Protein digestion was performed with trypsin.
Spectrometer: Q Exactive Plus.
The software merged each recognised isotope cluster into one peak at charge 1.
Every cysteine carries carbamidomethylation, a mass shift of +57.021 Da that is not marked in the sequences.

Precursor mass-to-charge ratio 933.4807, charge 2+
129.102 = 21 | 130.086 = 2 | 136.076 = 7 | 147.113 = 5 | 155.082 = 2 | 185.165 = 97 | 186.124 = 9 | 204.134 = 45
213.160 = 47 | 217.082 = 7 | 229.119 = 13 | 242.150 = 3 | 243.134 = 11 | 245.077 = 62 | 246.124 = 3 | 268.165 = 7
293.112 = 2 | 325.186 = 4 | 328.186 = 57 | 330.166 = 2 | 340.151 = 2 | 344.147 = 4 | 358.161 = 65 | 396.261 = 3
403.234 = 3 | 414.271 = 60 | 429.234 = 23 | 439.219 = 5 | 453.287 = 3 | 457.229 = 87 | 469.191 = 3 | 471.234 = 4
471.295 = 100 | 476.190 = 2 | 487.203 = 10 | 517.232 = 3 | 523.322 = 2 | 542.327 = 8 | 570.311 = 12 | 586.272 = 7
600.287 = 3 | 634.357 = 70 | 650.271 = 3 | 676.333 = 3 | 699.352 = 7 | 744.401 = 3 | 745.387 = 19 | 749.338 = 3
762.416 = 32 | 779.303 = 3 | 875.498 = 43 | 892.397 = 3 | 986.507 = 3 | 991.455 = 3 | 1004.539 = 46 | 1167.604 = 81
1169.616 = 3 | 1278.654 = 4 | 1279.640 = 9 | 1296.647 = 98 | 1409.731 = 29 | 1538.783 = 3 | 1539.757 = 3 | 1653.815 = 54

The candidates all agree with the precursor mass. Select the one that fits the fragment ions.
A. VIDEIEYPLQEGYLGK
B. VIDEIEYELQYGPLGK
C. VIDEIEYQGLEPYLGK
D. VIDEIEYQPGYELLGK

Option B: VIDEIEYELQYGPLGK. Series b and y, matched ions: 13 for A, 19 for B, 13 for C and 13 for D.

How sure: very high
Peak assignments:
- 147.113: y1
- 204.134: y2
- 414.271: y4
- 471.295: y5
- 634.357: y6
- 762.416: y7
- 875.498: y8
- 1004.539: y9
- 1167.604: y10
- 1296.647: y11
- 1409.731: y12
- 1538.783: y13
- 1653.815: y14
- 213.160: b2
- 328.186: b3
- 457.229: b4
- 570.311: b5
- 699.352: b6
- 991.455: b8
- 129.102: y1-H2O
- 130.086: y1-NH3
- 186.124: y2-H2O
- 396.261: y4-H2O
- 745.387: y7-NH3
- 439.219: b4-H2O
- 185.165: a2
- 429.234: a4
- 155.082: GP internal
- 217.082: DE-CO internal
- 229.119: ID internal
- 242.150: LQ internal
- 243.134: EI internal
- 245.077: DE internal
- 268.165: GPL internal
- 293.112: EY internal
- 325.186: GPLG internal
- 340.151: IDE-H2O internal
- 358.161: IDE internal
- 487.203: DEIE internal
- 136.076: imm. Y